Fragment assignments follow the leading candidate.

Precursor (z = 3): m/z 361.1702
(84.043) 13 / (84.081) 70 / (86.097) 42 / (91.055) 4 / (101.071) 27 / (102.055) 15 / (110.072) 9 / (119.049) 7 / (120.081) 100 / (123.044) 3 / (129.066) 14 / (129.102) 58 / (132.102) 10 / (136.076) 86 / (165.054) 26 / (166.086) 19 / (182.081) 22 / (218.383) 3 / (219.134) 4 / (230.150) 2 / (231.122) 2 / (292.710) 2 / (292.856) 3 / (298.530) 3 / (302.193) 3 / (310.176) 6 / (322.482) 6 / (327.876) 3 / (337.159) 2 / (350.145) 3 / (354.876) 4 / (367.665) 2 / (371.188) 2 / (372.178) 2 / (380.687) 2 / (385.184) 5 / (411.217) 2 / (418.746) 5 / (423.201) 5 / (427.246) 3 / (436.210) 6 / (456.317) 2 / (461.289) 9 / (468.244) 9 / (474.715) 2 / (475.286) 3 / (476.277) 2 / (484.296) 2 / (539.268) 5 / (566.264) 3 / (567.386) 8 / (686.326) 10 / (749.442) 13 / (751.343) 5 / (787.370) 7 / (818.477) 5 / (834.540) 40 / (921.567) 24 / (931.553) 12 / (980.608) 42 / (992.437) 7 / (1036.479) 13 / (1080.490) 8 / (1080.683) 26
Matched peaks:
120.081  imm F
136.076  imm Y
84.081  imm K-NH3
101.071  a2
166.086  y1
102.055  imm E
129.066  b2
686.326  b6
110.072  imm H
787.370  b7
539.268  b5-H2O
385.184  b7-H2O(2+)
Top hit: GAYKHETEF, probability 90%
Chemical formula: C49H68N12O16 | Calculated monoisotopic mass: 1080.4876 Da | Source protein: YEATS domain-containing protein 4 (YEATS4, O95619) | Position in protein: 164-172 | Protein's organism: Homo sapiens | Precursor neutral mass: 1080.489 Da

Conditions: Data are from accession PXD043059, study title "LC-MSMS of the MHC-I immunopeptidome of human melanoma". Source species: Homo sapiens. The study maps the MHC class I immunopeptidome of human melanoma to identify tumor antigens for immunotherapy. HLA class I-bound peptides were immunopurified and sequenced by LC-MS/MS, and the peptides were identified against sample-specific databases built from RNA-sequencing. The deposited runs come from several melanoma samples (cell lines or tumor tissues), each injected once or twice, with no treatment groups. Recorded for this sample: extract: MHC class I immunoprecipitated peptides. The experiment did not involve protease digestion of the sample. Acquisition instrument: orbitrap.